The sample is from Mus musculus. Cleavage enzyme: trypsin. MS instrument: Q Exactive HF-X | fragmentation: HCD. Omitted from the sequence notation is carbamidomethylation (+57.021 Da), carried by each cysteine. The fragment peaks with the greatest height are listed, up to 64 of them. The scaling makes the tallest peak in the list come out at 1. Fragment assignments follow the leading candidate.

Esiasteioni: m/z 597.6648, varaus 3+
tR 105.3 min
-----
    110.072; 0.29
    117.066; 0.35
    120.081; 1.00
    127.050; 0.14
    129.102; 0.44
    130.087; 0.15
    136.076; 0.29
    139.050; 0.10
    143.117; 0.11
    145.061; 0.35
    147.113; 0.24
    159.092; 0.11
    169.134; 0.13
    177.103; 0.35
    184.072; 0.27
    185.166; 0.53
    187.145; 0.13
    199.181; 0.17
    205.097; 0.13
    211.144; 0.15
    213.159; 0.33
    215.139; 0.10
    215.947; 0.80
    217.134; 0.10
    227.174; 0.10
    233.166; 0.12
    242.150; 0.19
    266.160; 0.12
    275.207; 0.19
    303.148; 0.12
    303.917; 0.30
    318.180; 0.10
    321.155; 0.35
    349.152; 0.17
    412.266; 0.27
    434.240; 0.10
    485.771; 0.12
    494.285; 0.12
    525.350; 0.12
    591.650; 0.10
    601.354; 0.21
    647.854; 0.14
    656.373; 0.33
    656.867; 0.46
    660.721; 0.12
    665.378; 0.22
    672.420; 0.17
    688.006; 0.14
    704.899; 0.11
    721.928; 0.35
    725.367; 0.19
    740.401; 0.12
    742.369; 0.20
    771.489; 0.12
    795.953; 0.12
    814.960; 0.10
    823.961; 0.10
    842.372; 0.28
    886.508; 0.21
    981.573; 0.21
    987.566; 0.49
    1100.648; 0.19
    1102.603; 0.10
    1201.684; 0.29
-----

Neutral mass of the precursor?
First m/z − 1.00728, then × 3: 1789.973 Da.

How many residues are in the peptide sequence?
It has 16 residues.

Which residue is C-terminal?
Lysine [K].

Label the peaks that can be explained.
147.113: y1 +K; 275.207: y2 +K; 412.266: y3 +H; 525.350: y4 +I; 672.420: y5 +F; 771.489: y6 +V; 886.508: y7 +D; 987.566: y8 +T; 494.285: y8^2; 1100.648: y9 +L; 1201.684: y10 +T; 601.354: y10^2; 665.378: y11^2 +Q; 721.928: y12^2 +I; 823.961: y14^2 +GF; 145.061: b2 +GS; 349.152: b4 +GF; 129.102: y1-H2O; 130.087: y1-NH3; 485.771: y8-NH3^2; 656.373: y11-H2O^2; 656.867: y11-NH3^2; 814.960: y14-H2O^2; 127.050: b2-H2O; 184.072: b3-H2O; 117.066: a2; 321.155: a4; 591.650: prec-H2O^3; 177.103: internal GF-CO; 187.145: internal TL-CO; 205.097: internal GF; 215.139: internal TL; 242.150: internal IQ; 266.160: internal HK; 318.180: internal GFI; 110.072: immonium H; 120.081: immonium F

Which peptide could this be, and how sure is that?
  GSGFIQTLTDVFIHKK (prob. 99%)